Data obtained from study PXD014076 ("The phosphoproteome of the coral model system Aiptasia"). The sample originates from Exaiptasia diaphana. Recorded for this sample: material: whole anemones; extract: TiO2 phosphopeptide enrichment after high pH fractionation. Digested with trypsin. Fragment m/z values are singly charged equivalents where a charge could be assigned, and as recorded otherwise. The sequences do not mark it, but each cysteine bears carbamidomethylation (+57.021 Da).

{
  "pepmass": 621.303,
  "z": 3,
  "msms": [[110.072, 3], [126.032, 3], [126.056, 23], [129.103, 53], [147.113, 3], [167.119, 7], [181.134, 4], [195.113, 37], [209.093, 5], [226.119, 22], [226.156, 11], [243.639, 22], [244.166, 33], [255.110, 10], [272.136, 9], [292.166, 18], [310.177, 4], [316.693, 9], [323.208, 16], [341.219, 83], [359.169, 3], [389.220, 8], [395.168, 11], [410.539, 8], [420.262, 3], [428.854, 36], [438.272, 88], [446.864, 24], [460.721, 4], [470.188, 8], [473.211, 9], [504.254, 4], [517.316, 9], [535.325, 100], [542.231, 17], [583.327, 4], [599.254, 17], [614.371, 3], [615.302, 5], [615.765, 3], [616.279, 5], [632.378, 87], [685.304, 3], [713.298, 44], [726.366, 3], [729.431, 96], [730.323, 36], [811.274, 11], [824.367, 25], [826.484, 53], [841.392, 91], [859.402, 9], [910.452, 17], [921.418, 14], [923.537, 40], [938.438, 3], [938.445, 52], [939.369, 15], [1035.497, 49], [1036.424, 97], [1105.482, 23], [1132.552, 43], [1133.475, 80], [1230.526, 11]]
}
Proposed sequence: DRSNS[Phospho]GNKPPPPPPPPK
Estimated probability: 95%
Modified residues: phosphorylation on S5
Monoisotopic mass: 1860.8884 Da
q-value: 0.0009
Precursor neutral mass: 1860.887 Da
Order not shown by the fragments: D1-R2, S5-N7
Matched peaks: 129.103: y1-H2O, 147.113: y1, 167.119: internal PP-CO, 195.113: internal PP, 226.156: y2-H2O, 244.166: y2, 255.110: b2-NH3, 272.136: b2, 292.166: internal PPP, 316.693: y6²⁺, 323.208: y3-H2O, 341.219: y3, 359.169: b3, 389.220: internal PPPP, 420.262: y4-H2O, 438.272: y4, 470.188: b8²⁺, 473.211: b4, 535.325: y5, 542.231: b5-H3PO4, 583.327: internal PPPPPP, 599.254: b6-H3PO4, 615.302: precursor-H2O³⁺, 615.765: b11²⁺, 632.378: y6, 713.298: b7-H3PO4, 729.431: y7, 811.274: b7, 826.484: y8, 841.392: b8-H3PO4, 923.537: y9, 938.445: b9-H3PO4, 939.369: b8, 1035.497: b10-H3PO4, 1036.424: b9, 1105.482: a10, 1132.552: b11-H3PO4, 1133.475: b10, 1230.526: b11